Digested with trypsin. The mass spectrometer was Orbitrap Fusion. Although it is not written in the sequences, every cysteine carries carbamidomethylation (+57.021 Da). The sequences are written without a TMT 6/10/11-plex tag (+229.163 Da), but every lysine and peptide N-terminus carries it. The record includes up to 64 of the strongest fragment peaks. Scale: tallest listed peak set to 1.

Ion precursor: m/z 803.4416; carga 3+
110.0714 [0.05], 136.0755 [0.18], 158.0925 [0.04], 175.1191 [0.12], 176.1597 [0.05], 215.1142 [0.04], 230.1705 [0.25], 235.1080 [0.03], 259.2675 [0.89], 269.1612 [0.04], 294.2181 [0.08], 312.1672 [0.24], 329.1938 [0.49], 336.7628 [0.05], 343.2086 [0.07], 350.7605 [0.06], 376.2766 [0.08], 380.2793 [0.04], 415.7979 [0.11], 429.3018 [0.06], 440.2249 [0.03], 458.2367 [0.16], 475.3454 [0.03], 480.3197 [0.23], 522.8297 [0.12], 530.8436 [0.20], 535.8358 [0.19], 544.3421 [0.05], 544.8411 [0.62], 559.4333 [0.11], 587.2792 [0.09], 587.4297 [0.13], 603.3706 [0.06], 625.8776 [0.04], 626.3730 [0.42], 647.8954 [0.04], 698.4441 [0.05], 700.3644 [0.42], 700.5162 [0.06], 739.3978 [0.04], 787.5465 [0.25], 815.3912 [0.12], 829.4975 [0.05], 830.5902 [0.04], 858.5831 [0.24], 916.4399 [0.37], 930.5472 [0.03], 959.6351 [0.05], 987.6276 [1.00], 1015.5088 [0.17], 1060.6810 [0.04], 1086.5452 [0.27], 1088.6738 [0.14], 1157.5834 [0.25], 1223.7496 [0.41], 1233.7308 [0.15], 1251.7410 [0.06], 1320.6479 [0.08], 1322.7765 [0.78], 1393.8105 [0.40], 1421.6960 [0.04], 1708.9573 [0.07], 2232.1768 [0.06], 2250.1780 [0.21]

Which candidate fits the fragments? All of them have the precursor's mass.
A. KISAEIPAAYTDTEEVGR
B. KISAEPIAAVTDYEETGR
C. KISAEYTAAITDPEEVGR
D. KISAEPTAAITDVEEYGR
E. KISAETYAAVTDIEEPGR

Candidate E.

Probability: 99%
Identified fragments: imm. Y at 136.08, y1-NH3 at 158.09, y1 at 175.12, y2-NH3 at 215.11, whole tag at 230.17, internal YA at 235.11, b1++ at 294.22, y3-NH3 at 312.17, y3 at 329.19, b2++ at 350.76, y4-H2O at 440.22, y4 at 458.24, b6-H2O++ at 535.84, b6++ at 544.84, a1 at 559.43, y5 at 587.28, b1 at 587.43, b7++ at 626.37, y6 at 700.36, b2 at 700.52, b3 at 787.55, y7 at 815.39, a4 at 830.59, b4 at 858.58, y8 at 916.44, a5 at 959.64, b5 at 987.63, y9 at 1015.51, a6 at 1060.68, y10 at 1086.55, b6 at 1088.67, y11 at 1157.58, a7 at 1223.75, b7-H2O at 1233.73, b7 at 1251.74, y12 at 1320.65, b8 at 1322.78, b9 at 1393.81, y13 at 1421.70, b12 at 1708.96